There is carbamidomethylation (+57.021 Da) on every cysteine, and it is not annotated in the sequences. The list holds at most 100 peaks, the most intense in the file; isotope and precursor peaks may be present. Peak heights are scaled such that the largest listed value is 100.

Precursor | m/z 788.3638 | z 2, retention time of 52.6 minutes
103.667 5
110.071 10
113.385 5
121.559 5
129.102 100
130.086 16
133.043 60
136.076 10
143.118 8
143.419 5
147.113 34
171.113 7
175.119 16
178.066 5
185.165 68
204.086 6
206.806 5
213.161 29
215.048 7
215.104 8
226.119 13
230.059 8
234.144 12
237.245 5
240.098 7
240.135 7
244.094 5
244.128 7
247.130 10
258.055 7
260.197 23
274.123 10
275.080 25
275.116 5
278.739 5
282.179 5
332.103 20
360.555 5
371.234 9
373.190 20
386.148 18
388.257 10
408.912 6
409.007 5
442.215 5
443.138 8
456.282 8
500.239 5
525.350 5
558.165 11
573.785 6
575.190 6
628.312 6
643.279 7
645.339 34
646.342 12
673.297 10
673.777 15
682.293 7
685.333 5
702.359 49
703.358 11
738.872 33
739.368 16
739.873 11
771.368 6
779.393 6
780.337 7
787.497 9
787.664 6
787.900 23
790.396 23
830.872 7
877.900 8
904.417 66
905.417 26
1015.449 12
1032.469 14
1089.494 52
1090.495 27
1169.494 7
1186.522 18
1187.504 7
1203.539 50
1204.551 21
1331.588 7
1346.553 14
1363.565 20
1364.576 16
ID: VLCNGQDSGPCQLK (confident)
Backbone bonds with an ion: 10 of 13; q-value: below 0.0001; Stretches of unproven order: V1-L2, D7-S8, P10-C11
Explained peaks:
m/z 129.102: y_1-H2O
m/z 130.086: y_1-NH3
m/z 133.043: imm. C(cam)
m/z 147.113: y_1
m/z 185.165: a_2
m/z 213.161: b_2
m/z 244.094: int(QD)
m/z 260.197: y_2
m/z 274.123: int(LC)
m/z 275.080: int(CN)
m/z 332.103: int(CNG)
m/z 371.234: y_3-NH3
m/z 373.190: b_3
m/z 386.148: int(PCQ)
m/z 388.257: y_3
m/z 628.312: y_5-NH3
m/z 645.339: y_5
m/z 646.342: y_5 iso1
m/z 673.777: y_12-NH3^2
m/z 682.293: y_12^2
m/z 685.333: y_6-NH3
m/z 702.359: y_6
m/z 703.358: y_6 iso1
m/z 904.417: y_8
m/z 905.417: y_8 iso1
m/z 1015.449: y_9-NH3
m/z 1032.469: y_9
m/z 1089.494: y_10
m/z 1090.495: y_10 iso1
m/z 1186.522: y_11-NH3
m/z 1203.539: y_11
m/z 1204.551: y_11 iso1
m/z 1346.553: y_12-NH3
m/z 1363.565: y_12
m/z 1364.576: y_12 iso1

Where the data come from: Material from Dreissena rostriformis bugensis was analysed. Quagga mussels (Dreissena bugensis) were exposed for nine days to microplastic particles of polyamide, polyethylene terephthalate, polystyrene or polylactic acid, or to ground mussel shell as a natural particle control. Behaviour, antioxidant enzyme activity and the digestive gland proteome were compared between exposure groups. Sample conditions: material: digestive gland. Enzymatic digestion was performed using trypsin. Instrument used: Q Exactive HF-X.